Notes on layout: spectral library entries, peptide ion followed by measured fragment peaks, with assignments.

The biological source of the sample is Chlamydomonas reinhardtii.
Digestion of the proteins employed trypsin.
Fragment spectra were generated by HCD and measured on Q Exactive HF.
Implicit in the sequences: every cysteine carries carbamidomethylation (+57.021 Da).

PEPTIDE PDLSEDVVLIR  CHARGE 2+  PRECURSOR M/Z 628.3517
- 97.374,5%
- 97.381,6%
- 110.071,15%
- 116.070,6%
- 120.081,7%
- 129.102,7%
- 136.076,6%
- 141.102,7%
- 158.092,9% y(1)-NH3
- 169.134,5%
- 175.119,52% y(1)
- 183.149,8%
- 185.092,47% a(2)
- 197.129,6%
- 199.181,5%
- 201.124,12% LS internal
- 211.144,7%
- 213.087,100% b(2)
- 225.195,16%
- 241.155,28%
- 253.191,10%
- 269.149,12%
- 271.176,7% y(2)-NH3
- 288.203,6% y(2)
- 321.177,6%
- 326.172,11% b(3)
- 332.110,9% SED internal
- 384.261,5% y(3)-NH3
- 431.179,8% SEDV internal
- 500.270,11%
- 500.353,7% y(4)
- 531.313,11%
- 599.424,29% y(5)
- 610.350,7%
- 714.447,17% y(6)
- 843.486,12% y(7)
- 930.522,34% y(8)
- 1043.613,15% y(9)
- 1158.635,20% y(10)
- 1159.622,8%
Match confidence: 99%